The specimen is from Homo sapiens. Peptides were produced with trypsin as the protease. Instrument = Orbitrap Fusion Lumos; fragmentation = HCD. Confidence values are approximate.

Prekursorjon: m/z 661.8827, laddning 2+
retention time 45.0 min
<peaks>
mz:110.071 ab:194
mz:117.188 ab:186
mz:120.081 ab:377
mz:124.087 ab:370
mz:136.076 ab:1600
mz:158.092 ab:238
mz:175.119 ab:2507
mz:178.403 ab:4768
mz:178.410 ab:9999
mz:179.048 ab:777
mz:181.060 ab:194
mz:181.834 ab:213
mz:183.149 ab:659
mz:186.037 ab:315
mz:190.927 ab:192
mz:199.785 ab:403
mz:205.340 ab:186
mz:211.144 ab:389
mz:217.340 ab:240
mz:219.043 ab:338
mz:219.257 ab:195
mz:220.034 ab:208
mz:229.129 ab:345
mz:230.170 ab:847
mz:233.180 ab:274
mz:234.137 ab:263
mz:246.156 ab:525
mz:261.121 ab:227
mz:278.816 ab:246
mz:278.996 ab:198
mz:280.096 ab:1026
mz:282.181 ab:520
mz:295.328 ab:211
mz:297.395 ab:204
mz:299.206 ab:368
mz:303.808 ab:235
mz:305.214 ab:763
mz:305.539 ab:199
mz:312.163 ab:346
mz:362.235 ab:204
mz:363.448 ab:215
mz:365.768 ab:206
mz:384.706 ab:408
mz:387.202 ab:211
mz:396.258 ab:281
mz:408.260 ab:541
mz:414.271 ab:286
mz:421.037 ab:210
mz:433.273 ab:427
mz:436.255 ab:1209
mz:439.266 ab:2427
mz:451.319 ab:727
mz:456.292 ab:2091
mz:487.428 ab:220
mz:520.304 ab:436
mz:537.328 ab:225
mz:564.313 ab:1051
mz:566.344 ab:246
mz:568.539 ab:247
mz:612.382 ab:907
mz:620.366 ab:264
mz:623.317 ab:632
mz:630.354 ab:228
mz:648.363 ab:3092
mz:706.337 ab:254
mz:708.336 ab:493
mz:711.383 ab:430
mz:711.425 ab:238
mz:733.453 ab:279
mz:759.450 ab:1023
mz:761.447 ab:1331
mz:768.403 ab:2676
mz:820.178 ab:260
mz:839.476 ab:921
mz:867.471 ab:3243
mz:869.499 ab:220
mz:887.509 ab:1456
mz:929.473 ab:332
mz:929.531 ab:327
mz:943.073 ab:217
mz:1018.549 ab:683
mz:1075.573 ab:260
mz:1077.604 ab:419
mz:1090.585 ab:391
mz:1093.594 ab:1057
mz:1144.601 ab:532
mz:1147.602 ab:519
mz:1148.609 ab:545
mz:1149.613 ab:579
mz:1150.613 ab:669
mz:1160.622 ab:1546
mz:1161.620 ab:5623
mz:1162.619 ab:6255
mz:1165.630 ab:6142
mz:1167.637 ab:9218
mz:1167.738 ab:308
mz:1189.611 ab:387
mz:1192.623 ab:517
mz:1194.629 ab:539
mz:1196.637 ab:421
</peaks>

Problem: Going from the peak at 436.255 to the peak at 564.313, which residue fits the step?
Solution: The peaks are 128.058 apart, matching glutamine (Q) with residue mass 128.059.

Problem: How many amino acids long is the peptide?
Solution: 9 residues in total.

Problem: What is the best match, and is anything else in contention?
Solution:
1. [TMTpro]-MQFGVPLAR: very high, 99%

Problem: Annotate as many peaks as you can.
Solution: imm(F) at 120.081, y(1)-17 at 158.092, y(1) at 175.119, y(2)-17 at 229.129, y(2) at 246.156, internal PLA at 282.181, tag ion at 305.214, a(1) at 408.260, b(1) at 436.255, y(4)-17 at 439.266, y(4) at 456.292, b(2) at 564.313, y(6) at 612.382, b(3) at 711.383, y(7) at 759.450, b(4) at 768.403, a(5) at 839.476, b(5) at 867.471, y(8) at 887.509, b(7) at 1077.604

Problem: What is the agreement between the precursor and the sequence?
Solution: Taking 661.8823 as the calculated m/z, the error equals +0.6 ppm.

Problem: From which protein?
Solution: Glutaryl-CoA dehydrogenase, mitochondrial (GCDH, Q92947), residues 320 to 328.